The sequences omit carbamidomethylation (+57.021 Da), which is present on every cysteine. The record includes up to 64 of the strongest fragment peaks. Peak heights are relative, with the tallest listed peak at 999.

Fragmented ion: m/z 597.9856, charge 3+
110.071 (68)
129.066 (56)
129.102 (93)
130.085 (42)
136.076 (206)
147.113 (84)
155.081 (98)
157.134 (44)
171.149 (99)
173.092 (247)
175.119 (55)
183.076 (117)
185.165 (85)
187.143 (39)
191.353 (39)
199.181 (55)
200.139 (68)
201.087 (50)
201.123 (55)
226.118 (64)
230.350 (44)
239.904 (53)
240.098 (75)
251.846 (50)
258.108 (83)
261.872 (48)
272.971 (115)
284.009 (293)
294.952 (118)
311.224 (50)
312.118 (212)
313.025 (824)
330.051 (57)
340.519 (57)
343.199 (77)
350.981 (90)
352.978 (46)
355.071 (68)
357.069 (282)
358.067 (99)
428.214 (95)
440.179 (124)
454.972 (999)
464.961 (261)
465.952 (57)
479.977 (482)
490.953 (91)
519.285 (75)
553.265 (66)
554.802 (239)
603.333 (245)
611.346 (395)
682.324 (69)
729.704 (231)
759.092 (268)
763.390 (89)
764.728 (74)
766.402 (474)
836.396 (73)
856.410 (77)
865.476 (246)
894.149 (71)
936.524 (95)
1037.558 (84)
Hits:
- EAEQILATAVYQAKEK | 99%
Mods: none
Molecular formula: C79H130N20O27
Precursor mass error: -3.6 ppm
Source protein: Mediator of RNA polymerase II transcription subunit 4 (MED4, Q9NPJ6)
Residues: 116-131
Order not fixed by the main ion series: E1-A2, E3-I5, Y11-E15
Peak annotations: y1 at 147.113 | y6 at 766.402 | y7 at 865.476 | y8 at 936.524 | y9 at 1037.558 | y9(2+) at 519.285 | y10(2+) at 554.802 | y11(2+) at 611.346 | b2 at 201.087 | y1-H2O at 129.102 | y1-NH3 at 130.085 | b2-H2O at 183.076 | b3-H2O at 312.118 | b4-H2O at 440.179 | b5-H2O at 553.265 | a2 at 173.092 | internal ATAV at 343.199 | imm Y at 136.076

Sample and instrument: Species: Homo sapiens. The peptides come from proteins digested with trypsin. Precursors were fragmented using HCD.